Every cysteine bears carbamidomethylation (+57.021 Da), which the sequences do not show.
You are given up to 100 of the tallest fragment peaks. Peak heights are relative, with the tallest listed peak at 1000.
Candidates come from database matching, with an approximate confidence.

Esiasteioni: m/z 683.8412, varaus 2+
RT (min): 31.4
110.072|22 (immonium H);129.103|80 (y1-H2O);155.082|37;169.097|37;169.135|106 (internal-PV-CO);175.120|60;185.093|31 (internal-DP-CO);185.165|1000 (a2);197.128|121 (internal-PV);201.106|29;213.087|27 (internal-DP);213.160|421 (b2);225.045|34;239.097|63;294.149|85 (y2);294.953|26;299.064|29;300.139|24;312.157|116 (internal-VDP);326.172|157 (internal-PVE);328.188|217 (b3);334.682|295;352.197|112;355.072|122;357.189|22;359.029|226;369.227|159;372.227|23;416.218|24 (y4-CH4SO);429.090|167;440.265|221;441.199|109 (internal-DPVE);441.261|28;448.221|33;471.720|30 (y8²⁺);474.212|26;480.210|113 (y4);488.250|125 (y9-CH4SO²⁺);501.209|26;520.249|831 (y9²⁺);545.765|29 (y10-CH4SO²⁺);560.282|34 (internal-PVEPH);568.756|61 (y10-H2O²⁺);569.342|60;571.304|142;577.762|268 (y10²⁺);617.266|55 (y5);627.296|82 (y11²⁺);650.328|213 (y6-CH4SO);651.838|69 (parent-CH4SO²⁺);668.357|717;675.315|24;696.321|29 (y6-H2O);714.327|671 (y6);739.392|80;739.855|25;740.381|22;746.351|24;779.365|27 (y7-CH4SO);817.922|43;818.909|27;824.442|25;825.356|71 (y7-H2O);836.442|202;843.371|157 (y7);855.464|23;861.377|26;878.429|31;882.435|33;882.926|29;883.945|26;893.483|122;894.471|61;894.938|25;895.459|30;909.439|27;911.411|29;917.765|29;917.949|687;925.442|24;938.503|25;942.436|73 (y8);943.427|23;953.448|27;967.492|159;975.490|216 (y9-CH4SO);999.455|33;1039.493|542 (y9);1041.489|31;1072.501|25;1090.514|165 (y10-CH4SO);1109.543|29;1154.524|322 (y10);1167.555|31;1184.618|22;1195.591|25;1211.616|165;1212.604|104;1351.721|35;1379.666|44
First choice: IVDPVEPHGEM(ox)K 99%
Precursor mass error: +5.8 ppm
Backbone bonds with an ion: 9 of 11
Protein: Transcription intermediary factor 1-beta (TRIM28, Q13263)
Observed mass: 1365.668 Da
Residues whose order the peaks leave open: G9-E10, M11-K12

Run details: Sample from Homo sapiens. Fragmentation was done with HCD.